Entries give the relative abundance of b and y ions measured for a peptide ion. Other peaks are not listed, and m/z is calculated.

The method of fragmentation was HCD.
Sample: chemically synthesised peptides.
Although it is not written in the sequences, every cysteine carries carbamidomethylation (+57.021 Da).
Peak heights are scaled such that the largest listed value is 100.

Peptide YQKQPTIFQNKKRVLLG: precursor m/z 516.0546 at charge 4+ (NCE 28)
189.12	8	y2
274.64	7	b4 2+
292.13	24	b2
323.17	4	b5 2+
373.70	11	b6 2+
401.58	4	y10 3+
407.29	3	y7 2+
420.22	8	b3
430.24	3	b7 2+
439.28	2	y11 3+
505.31	40	y13 3+
528.34	10	y9 2+
548.28	24	b4
557.38	5	y5
590.70	47	y15 3+
601.87	84	y10 2+
633.38	12	y16 3+
645.34	3	b5
658.41	100	y11 2+
662.73	3	b16 3+
685.47	6	y6
708.94	29	y12 2+
746.38	5	b6
757.46	68	y13 2+
821.49	6	y14 2+
859.47	4	b7
927.61	4	y8

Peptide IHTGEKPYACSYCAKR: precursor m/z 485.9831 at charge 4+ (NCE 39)
175.12	100	y1
251.15	84	b2
267.64	10	y4 2+
303.21	11	y2
349.18	8	y5 2+
352.20	8	b3
374.25	45	y3
472.71	22	y7 2+
508.23	13	y8 2+
534.28	80	y4
589.76	9	y9 2+
638.28	31	y10 2+
697.35	39	y5
784.38	54	y6
944.41	35	y7
1015.44	33	y8
1178.51	12	y9
1275.56	13	y10

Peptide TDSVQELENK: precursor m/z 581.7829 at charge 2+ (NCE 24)
147.11	33	y1
217.08	71	b2
261.16	22	y2
304.11	35	b3
390.20	24	y3
403.18	17	b4
473.75	17	y8 2+
503.28	21	y4
531.24	12	b5
531.26	12	y9 2+
632.33	39	y5
660.28	8	b6
760.38	100	y6
773.37	10	b7
859.45	31	y7
902.41	8	b8
946.48	97	y8
1061.51	12	y9

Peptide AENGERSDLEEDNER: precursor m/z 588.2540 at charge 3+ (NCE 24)
175.12	2	y1
201.09	26	b2
304.16	1	y2
315.13	3	b3
331.64	1	y5 2+
396.16	1	y6 2+
418.20	3	y3
430.18	4	b8 2+
452.70	1	y7 2+
486.72	4	b9 2+
533.23	11	y4
551.24	6	b10 2+
615.77	2	b11 2+
631.78	2	y10 2+
662.27	21	y5
673.28	2	b12 2+
696.31	3	y11 2+
724.82	20	y12 2+
781.84	100	y13 2+
791.32	13	y6
846.36	6	y14 2+
859.35	6	b8
904.40	2	y7
972.44	5	b9
1101.48	2	b10

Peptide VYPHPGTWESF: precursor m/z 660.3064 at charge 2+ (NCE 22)
166.09	32	y1
253.12	55	y2
263.14	39	b2
360.19	1	b3
382.16	4	y3
497.25	11	b4
529.24	70	y9 2+
534.25	9	b9 2+
568.24	2	y4
577.77	15	b10 2+
610.77	11	y10 2+
752.37	5	b7
823.36	24	y7
938.45	12	b8
960.42	2	y8
1057.47	100	y9
1067.49	61	b9
1154.53	18	b10
1220.54	5	y10

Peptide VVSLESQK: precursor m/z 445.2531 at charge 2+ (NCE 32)
147.11	10	y1
199.14	23	b2
275.17	5	y2
286.18	3	b3
362.20	20	y3
491.25	14	y4
604.33	9	y5
691.36	100	y6
790.43	18	y7

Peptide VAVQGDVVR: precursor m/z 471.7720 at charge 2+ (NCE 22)
171.11	54	b2
175.12	4	y1
270.18	24	b3
274.19	3	y2
337.19	11	y6 2+
373.26	4	y3
386.72	100	y7 2+
398.24	11	b4
422.24	11	y8 2+
455.26	1	b5
488.28	5	y4
545.30	58	y5
570.29	1	b6
669.36	1	b7
673.36	62	y6
768.43	1	b8
772.43	35	y7
843.47	12	y8

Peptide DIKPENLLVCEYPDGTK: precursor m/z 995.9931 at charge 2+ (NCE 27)
147.11	4	y1
229.12	4	b2
248.16	4	y2
305.18	23	y3
357.21	6	b3
517.26	42	y5
583.31	4	b5
680.33	20	y6
809.37	11	y7
810.44	7	b7
817.89	28	y14 2+
881.94	49	y15 2+
923.52	5	b8
938.48	25	y16 2+
969.40	40	y8
1022.59	6	b9
1068.47	29	y9
1181.55	24	y10
1294.63	7	y11
1311.66	4	b11
1408.68	7	y12
1474.72	8	b12
1537.72	5	y13
1634.77	100	y14
1686.80	6	b14

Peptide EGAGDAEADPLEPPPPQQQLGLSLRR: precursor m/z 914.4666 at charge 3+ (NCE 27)
175.12	2	y1
187.07	2	b2
258.11	1	b3
266.17	1	y4 2+
315.13	1	b4
351.22	1	y6 2+
407.77	1	y7 2+
430.16	3	b5
471.80	1	y8 2+
501.19	3	b6
531.34	1	y4
535.83	1	y9 2+
599.85	1	y10 2+
630.24	4	b7
648.38	3	y11 2+
696.91	8	y12 2+
701.27	3	b8
745.43	8	y13 2+
793.96	100	y14 2+
816.30	9	b9
858.48	6	y15 2+
963.55	67	y17 2+
1021.06	13	y18 2+
1026.44	1	b11
1056.58	14	y19 2+
1121.10	9	y20 2+
1155.48	6	b12
1156.62	4	y21 2+
1214.14	2	y22 2+
1242.65	3	y23 2+
1278.16	1	y24 2+

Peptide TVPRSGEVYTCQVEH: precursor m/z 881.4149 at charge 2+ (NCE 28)
156.08	100	y1
201.12	10	b2
285.12	49	y2
384.19	16	y3
672.28	7	y5
689.82	10	b12 2+
727.37	8	b7
739.36	8	b13 2+
773.32	17	y6
781.36	80	y13 2+
803.88	7	b14 2+
826.44	16	b8
936.39	9	y7
989.51	20	b9
1090.55	16	b10
1250.58	13	b11
1378.64	20	b12
1477.71	34	b13
1561.71	6	y13
1606.75	53	b14

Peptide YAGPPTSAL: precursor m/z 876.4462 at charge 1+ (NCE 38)
132.10	4	y1
203.14	8	y2
235.11	29	b2
290.17	4	y3
292.13	32	b3
389.18	7	b4
391.22	4	y4
486.23	4	b5
488.27	37	y5
585.32	100	y6
587.28	1	b6
642.35	3	y7
674.31	2	b7
745.35	1	b8

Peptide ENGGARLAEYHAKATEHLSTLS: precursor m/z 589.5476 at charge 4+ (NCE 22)
106.05	100	y1
110.07	1	imm H
219.13	11	y2
244.09	6	b2
320.18	1	y3
407.21	1	y4
486.58	1	y13 3+
520.30	1	y5
579.31	2	y11 2+
599.78	1	b11 2+
612.63	3	b17 3+
650.33	7	b18 3+
679.34	8	b19 3+
685.69	3	y19 3+
698.36	5	b7
704.70	33	y20 3+
713.02	30	b20 3+
729.37	6	y13 2+
742.71	8	y21 3+
750.71	32	b21 3+